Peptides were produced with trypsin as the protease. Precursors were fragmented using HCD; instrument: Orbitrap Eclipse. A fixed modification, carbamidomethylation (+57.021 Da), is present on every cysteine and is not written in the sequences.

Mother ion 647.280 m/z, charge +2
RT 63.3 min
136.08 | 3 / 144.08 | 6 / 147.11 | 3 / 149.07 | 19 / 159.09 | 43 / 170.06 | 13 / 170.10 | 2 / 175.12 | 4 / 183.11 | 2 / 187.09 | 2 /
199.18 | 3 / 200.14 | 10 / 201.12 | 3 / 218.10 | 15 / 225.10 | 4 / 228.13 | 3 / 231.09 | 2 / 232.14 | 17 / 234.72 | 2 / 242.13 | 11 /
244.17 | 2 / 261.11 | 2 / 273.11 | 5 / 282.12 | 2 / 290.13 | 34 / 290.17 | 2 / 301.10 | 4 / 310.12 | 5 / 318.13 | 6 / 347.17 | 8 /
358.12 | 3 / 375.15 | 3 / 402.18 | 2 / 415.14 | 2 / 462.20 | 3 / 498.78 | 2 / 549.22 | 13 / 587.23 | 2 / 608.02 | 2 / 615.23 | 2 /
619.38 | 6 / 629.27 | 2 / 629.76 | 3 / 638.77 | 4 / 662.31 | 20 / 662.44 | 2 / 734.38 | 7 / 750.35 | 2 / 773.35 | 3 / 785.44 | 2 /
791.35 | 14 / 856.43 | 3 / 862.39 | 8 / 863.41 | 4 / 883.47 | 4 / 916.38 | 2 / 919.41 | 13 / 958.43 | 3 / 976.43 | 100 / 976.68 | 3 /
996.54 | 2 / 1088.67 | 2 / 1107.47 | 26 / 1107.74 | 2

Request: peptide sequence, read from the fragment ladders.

In neutral form, the 2+ precursor at m/z 647.280 has a mass of 1292.545 Da.

In the y series, reading runs from the C-terminus and begins at water plus a proton (19.018):
y1 175.12: +156.10 = R
y2 232.14: +57.02 = G
y3 347.17: +115.03 = D
y4 462.20: +115.03 = D
y5 549.22: +87.02 = S
y6 662.31: +113.09 = L/I
y7 791.35: +129.04 = E
y8 862.39: +71.04 = A
y9 919.41: +57.02 = G
y10 976.43: +57.02 = G
y11 1107.47: +131.04 = M
Mass difference, last y ion to MH+: 186.08 = W

Starting from a proton (1.007), the b series reads from the N-terminus:
b2 318.13: +317.12 = a gap that fits M + W (order open)
b3 375.15: +57.02 = G

Sequence matched: WMGGAELSDDGR (theoretical mass 1292.546 Da). Caveat: nothing in these steps tells L from I.

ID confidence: secure
Assigned peaks: 175.12 [y1], 232.14 [y2], 347.17 [y3], 462.20 [y4], 549.22 [y5], 662.31 [y6], 791.35 [y7], 862.39 [y8], 919.41 [y9], 976.43 [y10], 1107.47 [y11], 318.13 [b2], 375.15 [b3], 773.35 [y7-H2O], 290.13 [a2], 638.77 [parent-NH3++], 183.11 [internal LS-H2O], 201.12 [internal LS], 159.09 [immonium W]